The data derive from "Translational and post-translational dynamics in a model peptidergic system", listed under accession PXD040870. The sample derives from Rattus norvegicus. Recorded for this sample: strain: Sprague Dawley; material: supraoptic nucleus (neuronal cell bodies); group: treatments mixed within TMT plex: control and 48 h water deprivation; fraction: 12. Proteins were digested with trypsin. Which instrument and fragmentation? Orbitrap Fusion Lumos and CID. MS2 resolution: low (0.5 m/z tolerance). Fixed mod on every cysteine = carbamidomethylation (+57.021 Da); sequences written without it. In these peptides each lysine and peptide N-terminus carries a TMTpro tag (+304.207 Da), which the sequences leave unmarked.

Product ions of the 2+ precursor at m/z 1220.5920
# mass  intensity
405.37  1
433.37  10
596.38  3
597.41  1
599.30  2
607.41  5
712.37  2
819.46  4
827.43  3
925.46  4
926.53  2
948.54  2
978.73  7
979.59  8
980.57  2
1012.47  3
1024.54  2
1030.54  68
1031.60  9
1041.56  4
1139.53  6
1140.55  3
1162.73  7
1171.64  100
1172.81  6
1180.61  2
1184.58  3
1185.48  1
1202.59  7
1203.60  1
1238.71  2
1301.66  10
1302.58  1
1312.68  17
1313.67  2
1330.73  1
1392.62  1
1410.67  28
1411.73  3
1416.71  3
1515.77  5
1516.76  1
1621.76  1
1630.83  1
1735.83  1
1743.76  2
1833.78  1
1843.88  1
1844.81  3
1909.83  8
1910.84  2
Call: QPS(ph)LDVDVGDPNPDVVSFR (98%)
Formula: C97[13C]7H164N25[15N]2O38P
Precursor error: +2.1 ppm
Bonds covered: 8 of 18
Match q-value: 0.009
Source protein: Dual specificity calcium/calmodulin-dependent 3',5'-cyclic nucleotide phosphodiesterase 1B (Pde1b, Q01066)
Position in protein: 463-481
Protein's organism: Rattus norvegicus
Precursor neutral mass: 2439.169 Da
Peak assignments: b(1) = 433.37; b(3)-H3PO4 = 599.30; y(5) = 607.41; b(4)-H3PO4 = 712.37; y(7) = 819.46; b(5)-H3PO4 = 827.43; b(5) = 925.46; b(6)-H3PO4 = 926.53; y(9)-H2O = 1012.47; b(6) = 1024.54; y(9) = 1030.54; y(9) 13C = 1031.60; b(7)-H3PO4 = 1041.56; b(7) = 1139.53; precursor-H3PO4++ = 1171.64; y(11)-H2O = 1184.58; y(11) = 1202.59; y(11) 13C = 1203.60; b(8) = 1238.71; y(12) = 1301.66; y(12) 13C = 1302.58; b(10)-H3PO4 = 1312.68; b(10)-H3PO4 13C = 1313.67; b(10)-H2O = 1392.62; b(10) = 1410.67; b(10) 13C = 1411.73; y(13) = 1416.71; y(14) = 1515.77; y(14) 13C = 1516.76; b(12) = 1621.76; b(14)-H3PO4 = 1735.83; y(18)-H3PO4 = 1909.83